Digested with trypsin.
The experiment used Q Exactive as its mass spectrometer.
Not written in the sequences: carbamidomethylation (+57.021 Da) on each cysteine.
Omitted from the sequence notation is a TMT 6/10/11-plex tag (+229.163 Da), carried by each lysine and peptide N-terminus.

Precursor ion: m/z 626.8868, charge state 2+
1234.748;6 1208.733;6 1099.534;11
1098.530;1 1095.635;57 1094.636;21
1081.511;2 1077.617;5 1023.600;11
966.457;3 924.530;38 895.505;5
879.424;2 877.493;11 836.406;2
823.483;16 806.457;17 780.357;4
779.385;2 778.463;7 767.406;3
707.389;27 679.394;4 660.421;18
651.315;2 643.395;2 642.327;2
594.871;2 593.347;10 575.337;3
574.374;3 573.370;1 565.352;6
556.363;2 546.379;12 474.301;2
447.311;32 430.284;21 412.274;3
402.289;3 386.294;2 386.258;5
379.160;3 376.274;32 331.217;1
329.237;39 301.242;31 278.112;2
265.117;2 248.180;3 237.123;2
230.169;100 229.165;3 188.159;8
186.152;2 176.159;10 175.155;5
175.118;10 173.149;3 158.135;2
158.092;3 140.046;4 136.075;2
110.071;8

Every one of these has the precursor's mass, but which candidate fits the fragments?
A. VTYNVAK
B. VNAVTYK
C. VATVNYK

A fits best. How many b and y ions does each candidate match? 12 for A, 4 for B and 4 for C.

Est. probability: 0.99
Peak assignments: y1 376.27, y2 447.31, y3 546.38, y4 660.42, y5 823.48, y6 924.53, b1 329.24, b2 430.28, b3 593.35, b4 707.39, b5 806.46, b6 877.49, y4-17 643.40, b2-18 412.27, b3-18 575.34, a1 301.24, a2 402.29, a3 565.35, a4 679.39, a5 778.46, int(TY-28) 237.12, int(TY) 265.12, int(YN) 278.11, int(TYN) 379.16, imm Y 136.08, tag ion 230.17